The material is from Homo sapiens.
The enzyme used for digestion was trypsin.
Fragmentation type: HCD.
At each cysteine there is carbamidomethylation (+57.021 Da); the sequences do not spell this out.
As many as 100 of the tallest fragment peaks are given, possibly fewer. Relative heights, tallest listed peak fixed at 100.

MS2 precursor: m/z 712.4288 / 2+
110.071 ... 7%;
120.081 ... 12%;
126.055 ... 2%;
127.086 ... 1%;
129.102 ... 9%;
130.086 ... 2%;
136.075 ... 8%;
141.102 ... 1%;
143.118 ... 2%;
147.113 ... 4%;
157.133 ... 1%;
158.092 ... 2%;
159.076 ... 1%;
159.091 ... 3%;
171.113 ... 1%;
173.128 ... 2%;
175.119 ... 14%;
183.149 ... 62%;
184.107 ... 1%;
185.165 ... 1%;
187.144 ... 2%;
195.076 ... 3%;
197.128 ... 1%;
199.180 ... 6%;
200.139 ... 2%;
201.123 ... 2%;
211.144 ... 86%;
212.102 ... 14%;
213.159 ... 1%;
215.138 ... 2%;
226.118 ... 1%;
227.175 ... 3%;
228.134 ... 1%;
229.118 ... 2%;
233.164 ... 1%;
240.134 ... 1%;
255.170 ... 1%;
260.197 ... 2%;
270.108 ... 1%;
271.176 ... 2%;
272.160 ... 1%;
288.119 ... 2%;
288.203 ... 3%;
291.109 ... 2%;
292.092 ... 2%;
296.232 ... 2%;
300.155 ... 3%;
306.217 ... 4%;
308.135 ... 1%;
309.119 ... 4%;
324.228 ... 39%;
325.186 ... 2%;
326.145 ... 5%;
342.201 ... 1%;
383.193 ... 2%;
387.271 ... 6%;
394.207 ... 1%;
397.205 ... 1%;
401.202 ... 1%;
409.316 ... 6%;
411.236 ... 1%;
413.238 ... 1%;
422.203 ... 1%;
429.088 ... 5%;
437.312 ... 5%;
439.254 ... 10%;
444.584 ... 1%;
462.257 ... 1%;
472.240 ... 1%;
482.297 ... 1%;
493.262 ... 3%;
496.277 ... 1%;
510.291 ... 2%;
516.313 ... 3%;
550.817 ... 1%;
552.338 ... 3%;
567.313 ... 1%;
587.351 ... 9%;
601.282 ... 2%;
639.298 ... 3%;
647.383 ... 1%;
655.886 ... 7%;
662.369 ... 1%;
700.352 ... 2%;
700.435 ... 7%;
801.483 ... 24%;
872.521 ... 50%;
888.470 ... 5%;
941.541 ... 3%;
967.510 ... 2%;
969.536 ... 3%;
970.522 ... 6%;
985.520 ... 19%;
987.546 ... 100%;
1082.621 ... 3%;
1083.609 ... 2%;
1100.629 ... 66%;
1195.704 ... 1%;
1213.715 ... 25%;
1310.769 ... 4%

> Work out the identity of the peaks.
y1-NH3	158.092
y1	175.119
a2	183.149
internal-VL-CO	185.165
internal-TI-CO	187.144
internal-TI-H2O	197.128
internal-LL-CO	199.180
internal-LN[Deamidated]-CO	201.123
b2	211.144
internal-VL	213.159
internal-TI	215.138
internal-LL	227.175
internal-LN[Deamidated]	229.118
internal-N[Deamidated]AT-H2O	270.108
y2-NH3	271.176
internal-N[Deamidated]AT	288.119
y2	288.203
a3	296.232
internal-LN[Deamidated]A	300.155
b3-H2O	306.217
b3	324.228
internal-LLN[Deamidated]	342.201
y3	387.271
internal-LN[Deamidated]AT	401.202
a4	409.316
internal-LLN[Deamidated]A	413.238
b4	437.312
internal-PLLN[Deamidated]	439.254
internal-PLLN[Deamidated]A	510.291
y4	516.313
y10²⁺	550.817
b5	552.338
y5	587.351
y12²⁺	655.886
y6	700.435
y7	801.483
y8	872.521
y9-H2O	969.536
y9-NH3	970.522
y9	987.546
y10-H2O	1082.621
y10-NH3	1083.609
y10	1100.629
y11-H2O	1195.704
y11	1213.715
y12	1310.769

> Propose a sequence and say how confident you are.
1. LPLLN[Deamidated]ATIAEVLR (0.99)

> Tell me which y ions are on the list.
y1, y2, y3, y4, y5, y6, y7, y8, y9, y10, y11 and y12.

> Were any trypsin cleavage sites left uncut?
The peptide contains none.

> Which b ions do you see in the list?
b2, b3, b4 and b5.

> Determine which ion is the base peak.
The peak at m/z 987.546 is y9: the last 9 residues (NATIAEVLR), charge 1+.